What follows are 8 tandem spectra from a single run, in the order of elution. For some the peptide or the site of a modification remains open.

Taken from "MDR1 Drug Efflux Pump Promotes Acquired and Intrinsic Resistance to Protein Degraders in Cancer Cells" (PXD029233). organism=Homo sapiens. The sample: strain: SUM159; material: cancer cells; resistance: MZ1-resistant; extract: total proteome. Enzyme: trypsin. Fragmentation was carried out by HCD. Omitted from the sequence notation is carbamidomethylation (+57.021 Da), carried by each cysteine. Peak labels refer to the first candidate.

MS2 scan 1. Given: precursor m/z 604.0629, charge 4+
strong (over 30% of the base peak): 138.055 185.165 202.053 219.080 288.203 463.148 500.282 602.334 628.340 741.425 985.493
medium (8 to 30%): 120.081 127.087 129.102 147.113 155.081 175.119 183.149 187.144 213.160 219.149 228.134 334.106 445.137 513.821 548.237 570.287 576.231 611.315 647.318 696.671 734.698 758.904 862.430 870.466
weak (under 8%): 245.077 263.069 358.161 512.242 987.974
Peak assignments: 147.113 y_1; 862.430 y_9; 696.671 y_21 3+; 213.160 b_2; 129.102 y_1-H2O; 185.165 a_2
Sequence: LVINSGN(deam)GAVEDRKPSGLNGEASK
Probability correct: 30%
Other candidates: LVIN(deam)SGNGAVEDRKPSGLNGEASK (prob. 5%)
The site of the modification is ambiguous.

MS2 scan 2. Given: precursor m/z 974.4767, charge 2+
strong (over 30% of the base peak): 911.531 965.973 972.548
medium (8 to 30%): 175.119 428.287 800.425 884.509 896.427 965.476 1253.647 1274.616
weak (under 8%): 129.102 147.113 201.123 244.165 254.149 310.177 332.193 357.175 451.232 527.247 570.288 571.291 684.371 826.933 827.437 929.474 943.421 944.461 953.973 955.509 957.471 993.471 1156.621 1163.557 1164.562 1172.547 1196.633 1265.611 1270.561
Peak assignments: 175.119 y_1; 451.232 y_3; 993.471 y_8; 684.371 b_6; 955.509 b_8; 1253.647 b_11; 965.476 precursor-H2O 2+; 965.973 precursor-NH3 2+
Sequence: ARVEVERDNLAEDIM(diox)R
Probability correct: 40%

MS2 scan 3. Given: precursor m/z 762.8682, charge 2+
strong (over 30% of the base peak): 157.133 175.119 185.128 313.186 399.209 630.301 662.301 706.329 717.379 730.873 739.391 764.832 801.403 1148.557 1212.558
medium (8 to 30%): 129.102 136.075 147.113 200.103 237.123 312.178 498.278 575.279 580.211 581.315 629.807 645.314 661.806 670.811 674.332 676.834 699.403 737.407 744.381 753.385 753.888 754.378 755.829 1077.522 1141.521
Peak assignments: 175.119 y_1; 312.178 y_2; 399.209 y_3; 498.278 y_4; 645.314 y_5; 744.381 y_6; 801.403 y_7; 1141.521 y_10; 1212.558 y_11; 670.811 y_12 2+; 706.329 y_13 2+; 185.128 b_2; 313.186 b_3; 581.315 y_5-CH4SO; 737.407 y_7-CH4SO; 1077.522 y_10-CH4SO; 1148.557 y_11-CH4SO; 661.806 y_12-H2O 2+; 662.301 y_12-NH3 2+; 674.332 y_13-CH4SO 2+; 157.133 a_2; 730.873 precursor-CH4SO 2+; 200.103 internal AQ
Sequence: LAQAN(-nh3)GWGVM(ox)VSHR
Probability correct: 70%

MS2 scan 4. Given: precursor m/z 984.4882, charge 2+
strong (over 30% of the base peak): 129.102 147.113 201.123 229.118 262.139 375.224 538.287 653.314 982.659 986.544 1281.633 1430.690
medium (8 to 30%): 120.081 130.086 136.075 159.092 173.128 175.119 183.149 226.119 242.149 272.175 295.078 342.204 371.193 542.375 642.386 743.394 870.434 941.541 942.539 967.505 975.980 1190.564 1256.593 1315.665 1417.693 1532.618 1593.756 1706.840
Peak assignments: 147.113 y_1; 262.139 y_2; 375.224 y_3; 538.287 y_4; 653.314 y_5; 1256.593 y_10; 870.434 y_14 2+; 229.118 b_2; 342.204 b_3; 1315.665 b_11; 1430.690 b_12; 1593.756 b_13; 1706.840 b_14; 129.102 y_1-H2O; 130.086 y_1-NH3; 201.123 a_2; 975.980 precursor-NH3 2+; 242.149 internal LQ; 371.193 internal ELQ; 120.081 imm. F; 136.075 imm. Y
Sequence: VELQELNDRFAN(deam)YIDK
Probability correct: 99%
Error: -0.9 ppm

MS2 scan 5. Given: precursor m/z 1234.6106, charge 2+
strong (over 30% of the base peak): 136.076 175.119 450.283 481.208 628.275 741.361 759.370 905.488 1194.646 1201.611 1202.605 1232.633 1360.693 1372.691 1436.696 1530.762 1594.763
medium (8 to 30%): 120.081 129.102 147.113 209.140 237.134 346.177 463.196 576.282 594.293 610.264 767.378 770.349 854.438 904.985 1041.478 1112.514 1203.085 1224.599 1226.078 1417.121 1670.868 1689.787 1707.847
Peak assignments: 175.119 y_1; 450.283 y_3; 1041.478 y_8; 1112.514 y_9; 1436.696 y_12; 1594.763 y_14; 1707.847 y_15; 759.370 b_6; 1372.691 y_12-CH4SO; 1530.762 y_14-CH4SO; 346.177 b_3-H2O; 594.293 b_5-H2O; 741.361 b_6-H2O; 1201.611 precursor-CH4SO 2+; 1224.599 precursor-H2O 2+; 120.081 imm. F; 136.076 imm. Y
Sequence: ISYFTFIGTPVQATNM(ox)NDFKR as its M+2 isotope
Probability correct: 90%

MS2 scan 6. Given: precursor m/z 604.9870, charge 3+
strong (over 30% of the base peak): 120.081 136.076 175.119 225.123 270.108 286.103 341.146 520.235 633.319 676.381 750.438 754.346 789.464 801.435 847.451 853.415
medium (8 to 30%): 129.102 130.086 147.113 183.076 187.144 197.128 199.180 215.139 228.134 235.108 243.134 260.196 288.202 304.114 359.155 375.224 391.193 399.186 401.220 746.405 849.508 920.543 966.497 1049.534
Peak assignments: 175.119 y_1; 391.193 y_3; 520.235 y_4; 633.319 y_5; 746.405 y_6; 847.451 y_7; 754.346 b_7; 853.415 b_8; 966.497 b_9; 1049.534 b_10-H2O
Sequence: (carb)-GPVREGDVLTLLESER
Probability correct: 65%

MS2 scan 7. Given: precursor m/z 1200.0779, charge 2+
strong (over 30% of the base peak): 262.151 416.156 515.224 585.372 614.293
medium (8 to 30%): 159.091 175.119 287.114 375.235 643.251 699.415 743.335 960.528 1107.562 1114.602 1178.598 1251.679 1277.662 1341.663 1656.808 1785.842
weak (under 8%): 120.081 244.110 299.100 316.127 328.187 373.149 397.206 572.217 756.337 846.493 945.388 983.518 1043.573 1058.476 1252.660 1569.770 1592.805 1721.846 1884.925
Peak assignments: 175.119 y_1; 262.151 y_2; 375.235 y_3; 585.372 y_5; 699.415 y_6; 960.528 y_8; 1107.562 y_9; 1178.598 y_10; 1341.663 y_11; 1569.770 y_13; 1656.808 y_14; 1785.842 y_15; 1884.925 y_16; 287.114 b_2; 416.156 b_3; 515.224 b_4; 614.293 b_5; 743.335 b_6; 945.388 b_8; 1058.476 b_9; 1114.602 y_10-CH4SO; 1277.662 y_11-CH4SO; 1592.805 y_14-CH4SO; 1721.846 y_15-CH4SO; 316.127 internal WE; 328.187 internal EVV; 120.081 imm. F; 159.091 imm. W
Sequence: (carb)-GWEVVESDLYAM(ox)NFNPIISR
Probability correct: 90%
Error: +6.2 ppm

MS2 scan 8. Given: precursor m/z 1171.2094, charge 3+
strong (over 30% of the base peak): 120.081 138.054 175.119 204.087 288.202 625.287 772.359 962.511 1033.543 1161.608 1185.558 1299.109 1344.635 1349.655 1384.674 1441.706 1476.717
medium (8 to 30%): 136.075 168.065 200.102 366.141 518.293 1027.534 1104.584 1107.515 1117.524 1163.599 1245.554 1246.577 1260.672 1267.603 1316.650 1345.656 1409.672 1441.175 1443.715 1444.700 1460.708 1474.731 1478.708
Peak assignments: -
Sequence: no peptide assigned